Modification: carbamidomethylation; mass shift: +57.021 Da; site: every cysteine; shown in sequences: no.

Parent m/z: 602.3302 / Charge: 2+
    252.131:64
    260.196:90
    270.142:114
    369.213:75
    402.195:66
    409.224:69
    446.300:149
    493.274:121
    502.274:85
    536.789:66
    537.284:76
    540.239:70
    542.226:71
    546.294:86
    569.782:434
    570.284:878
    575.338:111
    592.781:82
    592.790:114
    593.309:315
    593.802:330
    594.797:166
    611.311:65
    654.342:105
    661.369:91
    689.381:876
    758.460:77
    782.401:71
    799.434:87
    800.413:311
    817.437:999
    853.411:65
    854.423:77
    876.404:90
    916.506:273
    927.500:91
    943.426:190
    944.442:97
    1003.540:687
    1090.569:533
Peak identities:
260.196  y2 +LK
446.300  y4 +SV
575.338  y5 +E
689.381  y6 +N
817.437  y7 +Q
409.224  y7^2+
916.506  y8 +V
1003.540  y9 +S
502.274  y9^2+
1090.569  y10 +S
799.434  y7-H2O
800.413  y7-NH3
536.789  y10-H2O^2+
270.142  b3-H2O
369.213  b4-H2O
611.311  b6-H2O
402.195  int SSVQ
Call: ISSVQNESVLK (prob. 0.99)
Elemental formula: C51H90N14O19; Theoretical neutral mass: 1202.6507 Da; Precursor mass error: -4.0 ppm; Cleavages seen: 8 of 10; Precursor neutral mass: 1202.646 Da; Order taken from the database: S8-V9, L10-K11

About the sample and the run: Sample organism: Flavobacterium sp. F52. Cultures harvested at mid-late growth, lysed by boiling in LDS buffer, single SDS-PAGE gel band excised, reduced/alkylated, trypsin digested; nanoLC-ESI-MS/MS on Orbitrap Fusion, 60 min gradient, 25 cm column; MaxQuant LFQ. Sample conditions: strain: DSM2064 (UW101); material: whole cells; medium: minimal A medium with glucose. The peptides result from digestion with trypsin. Tandem mass spectra were obtained on Orbitrap Fusion.